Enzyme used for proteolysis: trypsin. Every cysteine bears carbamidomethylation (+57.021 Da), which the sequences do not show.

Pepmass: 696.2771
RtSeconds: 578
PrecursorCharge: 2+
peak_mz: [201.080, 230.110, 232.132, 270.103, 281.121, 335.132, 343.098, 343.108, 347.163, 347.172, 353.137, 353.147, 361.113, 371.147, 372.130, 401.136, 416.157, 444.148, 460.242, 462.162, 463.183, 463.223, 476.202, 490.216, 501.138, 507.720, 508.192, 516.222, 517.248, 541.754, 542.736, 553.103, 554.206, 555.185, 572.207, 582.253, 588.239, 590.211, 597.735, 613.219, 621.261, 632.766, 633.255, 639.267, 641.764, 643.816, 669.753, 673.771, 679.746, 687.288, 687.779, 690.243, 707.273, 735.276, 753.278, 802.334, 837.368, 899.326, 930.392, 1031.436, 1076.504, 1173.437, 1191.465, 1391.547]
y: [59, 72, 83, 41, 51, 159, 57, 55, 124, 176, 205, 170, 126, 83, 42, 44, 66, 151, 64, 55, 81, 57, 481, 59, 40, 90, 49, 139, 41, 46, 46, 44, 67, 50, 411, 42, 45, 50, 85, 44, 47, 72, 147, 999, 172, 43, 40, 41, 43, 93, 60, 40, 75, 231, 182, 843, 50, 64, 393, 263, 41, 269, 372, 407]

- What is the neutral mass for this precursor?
  1390.540 Da [(m/z − 1.00728) × 2].

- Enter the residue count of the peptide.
  It has 11 residues.

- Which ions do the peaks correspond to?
  - 347.16: y3 +DGR
- 476.20: y4 +E
- 639.27: y5 +Y
- 802.33: y6 +Y
- 930.39: y7 +Q
- 1031.44: y8 +T
- 516.22: y8++
- 1191.47: y9 +C
- 361.11: b3 +EAC
- 462.16: b4 +T
- 590.21: b5 +Q
- 753.28: b6 +Y
- 621.26: y5-H2O
- 507.72: y8-NH3++
- 1173.44: y9-H2O
- 343.11: b3-H2O
- 444.15: b4-H2O
- 572.21: b5-H2O
- 735.28: b6-H2O
- 899.33: b7-NH3
- 687.78: precursor-NH3++
- 1391.55: precursor
- 230.11: int TQ

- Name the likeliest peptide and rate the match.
  EACTQYYEDGR - confident

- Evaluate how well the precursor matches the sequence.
  Taking 696.2802 as the calculated m/z, the error equals -4.5 ppm.

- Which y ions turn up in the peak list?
  y3, y4, y5, y6, y7, y8 and y9.